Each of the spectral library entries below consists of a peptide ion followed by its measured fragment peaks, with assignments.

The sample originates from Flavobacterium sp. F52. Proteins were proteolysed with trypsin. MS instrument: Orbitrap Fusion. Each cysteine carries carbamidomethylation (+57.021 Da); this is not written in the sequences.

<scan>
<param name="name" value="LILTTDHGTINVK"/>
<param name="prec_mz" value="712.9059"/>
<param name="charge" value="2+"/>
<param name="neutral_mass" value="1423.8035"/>
<productMz>227.177 296.104 324.103 340.258 360.220 442.251 492.756 512.201 543.280 574.354 581.816 590.321 590.820 594.333 595.805 599.821 600.325 631.376 638.281 647.856 656.367 661.388 695.386 703.907 704.399 714.878 726.337 768.433 790.437 839.423 883.461 885.468 952.501 967.487 984.504 990.547 1085.552 1103.624 1181.635 1198.641</productMz>
<abundance>0.127 0.163 0.271 0.133 0.182 0.074 0.145 0.094 0.362 0.111 0.078 0.069 0.254 0.114 0.073 0.971 1.000 0.177 0.075 0.137 0.413 0.106 0.116 0.418 0.408 0.131 0.175 0.534 0.105 0.123 0.276 0.074 0.088 0.071 0.254 0.171 0.391 0.072 0.088 0.332</abundance>
<ann>"b(2)" "" "" "b(3)" "y(3)" "" "y(9)++" "" "y(10)++" "y(5)" "" "b(11)++" "y(11)-H2O++" "" "" "y(11)++" "y(11)++ 13C" "y(6)" "" "y(12)-NH3++" "y(12)++" "" "" "p-H2O++" "p-NH3++" "" "" "y(7)" "" "" "y(8)" "" "b(9)" "y(9)-NH3" "y(9)" "" "y(10)" "" "" "y(11)"</ann>
</scan>
Reliability: 99%

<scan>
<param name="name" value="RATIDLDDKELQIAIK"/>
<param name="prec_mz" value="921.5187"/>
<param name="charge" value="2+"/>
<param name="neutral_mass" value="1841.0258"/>
<productMz>260.199 355.158 430.201 443.281 444.317 548.238 557.304 572.378 643.822 644.362 690.267 690.859 700.359 756.397 776.432 777.929 779.426 784.411 785.411 791.919 792.424 812.944 834.966 835.472 848.460 857.466 857.984 878.455 900.440 901.458 912.024 912.514 913.010 913.975 915.020 923.420 923.479 923.575 924.451 942.592</productMz>
<abundance>0.079 0.063 0.087 0.063 0.057 0.059 0.204 0.054 0.066 0.081 0.054 0.081 0.107 0.107 0.073 0.071 0.054 0.056 0.076 0.233 0.359 0.073 0.079 0.093 0.302 0.065 0.094 0.066 0.061 0.100 0.069 0.100 0.310 0.058 0.059 0.162 1.000 0.123 0.088 0.062</abundance>
<ann>"y(2)" "" "" "" "y(4)" "" "b(5)" "y(5)" "" "" "" "b(12)-H2O++" "" "b(13)++" "" "" "" "" "b(7)" "b(14)++" "b(14)++ 13C" "" "y(15)-NH3++" "y(15)-NH3++ 13C" "b(15)++" "" "" "" "b(8)" "" "" "p-H2O++" "p-NH3++" "" "" "" "" "" "" "y(8)"</ann>
</scan>
Reliability: 99%

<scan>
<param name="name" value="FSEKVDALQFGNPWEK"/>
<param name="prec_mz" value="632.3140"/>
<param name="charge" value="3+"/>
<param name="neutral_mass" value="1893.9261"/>
<productMz>409.226 423.225 431.734 438.276 439.213 445.733 454.242 494.736 500.766 503.237 503.748 509.759 559.284 563.280 574.289 583.301 590.922 621.297 623.610 626.640 626.929 633.962 634.659 655.325 666.353 673.340 730.347 754.273 757.874 777.375 830.918 874.439 877.415 890.456 904.509 988.446 1005.486 1006.474 1018.513 1115.636</productMz>
<abundance>0.101 0.118 0.189 0.092 0.154 0.106 0.245 0.175 0.084 0.160 0.160 0.401 0.280 0.088 0.083 0.100 0.095 0.086 0.091 0.170 0.084 0.117 0.110 0.100 0.471 0.188 0.772 0.095 0.098 0.812 0.175 0.121 1.000 0.352 0.088 0.129 0.102 0.218 0.188 0.084</abundance>
<ann>"" "" "" "" "y(7)++" "b(8)++" "" "y(8)-NH3++" "b(9)-H2O++" "y(8)++" "" "b(9)++" "y(4)" "" "b(5)-NH3" "b(10)++" "" "" "" "p-NH3+++" "" "" "" "y(5)-H2O" "" "y(5)" "y(6)" "" "y(13)-NH3++" "b(7)" "y(14)++" "y(15)++" "y(7)" "b(8)" "" "y(8)-NH3" "y(8)" "" "b(9)" ""</ann>
</scan>
Reliability: 99%